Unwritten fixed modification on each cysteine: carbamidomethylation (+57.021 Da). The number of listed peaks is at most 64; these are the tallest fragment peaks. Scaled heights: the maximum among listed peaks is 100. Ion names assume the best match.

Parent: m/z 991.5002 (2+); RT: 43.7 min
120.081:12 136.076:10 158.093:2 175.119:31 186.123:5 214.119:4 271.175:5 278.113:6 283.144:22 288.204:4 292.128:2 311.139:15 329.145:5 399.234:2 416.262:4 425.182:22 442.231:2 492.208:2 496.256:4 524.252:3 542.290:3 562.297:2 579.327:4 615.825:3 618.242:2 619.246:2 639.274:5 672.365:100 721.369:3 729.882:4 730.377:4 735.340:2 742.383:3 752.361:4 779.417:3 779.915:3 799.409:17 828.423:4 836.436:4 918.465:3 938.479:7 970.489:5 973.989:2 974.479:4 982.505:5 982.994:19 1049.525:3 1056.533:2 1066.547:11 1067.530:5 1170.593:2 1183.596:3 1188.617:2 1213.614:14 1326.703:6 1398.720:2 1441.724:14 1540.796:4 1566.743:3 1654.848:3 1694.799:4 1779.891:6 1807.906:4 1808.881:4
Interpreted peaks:
* 175.119 = y1+
* 288.204 = y2+
* 416.262 = y3+
* 579.327 = y4+
* 742.383 = y5+
* 799.409 = y6+
* 542.290 = y8++
* 615.825 = y9++
* 672.365 = y10++
* 729.882 = y11++
* 779.417 = y12++
* 836.436 = y13++
* 311.139 = b2+
* 425.182 = b3+
* 524.252 = b4+
* 639.274 = b5+
* 752.361 = b6+
* 1183.596 = b9+
* 1566.743 = b12+
* 1694.799 = b13+
* 158.093 = y1-NH3+
* 271.175 = y2-NH3+
* 399.234 = y3-NH3+
* 562.297 = y4-NH3+
* 938.479 = y7-NH3+
* 1066.547 = y8-NH3+
* 1213.614 = y9-NH3+
* 1326.703 = y10-NH3+
* 1441.724 = y11-NH3+
* 721.369 = y11-NH3++
* 1540.796 = y12-NH3+
* 1654.848 = y13-NH3+
* 735.340 = b6-NH3+
* 283.144 = a2+
* 496.256 = a4+
* 982.505 = prec-H2O++
* 982.994 = prec-NH3++
* 186.123 = int. NV-CO
* 214.119 = int. NV
* 278.113 = int. YN
* 292.128 = int. YQ
* 329.145 = int. NVD
* 442.231 = int. NVDL
* 492.208 = int. YNVD
* 120.081 = imm F
* 136.076 = imm Y
* 730.377 = y11++ isotope
* 779.915 = y12++ isotope
First choice: FYNVDLFQRGYYQIR
Match probability: 99%
Molecular formula: C94H132N24O24; Mass error: +0.6 ppm; Matched intensity: 89%; Bond coverage: 12 of 14

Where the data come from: The sample: run type: standard. Fragmented by HCD. The peptides are synthetic standards.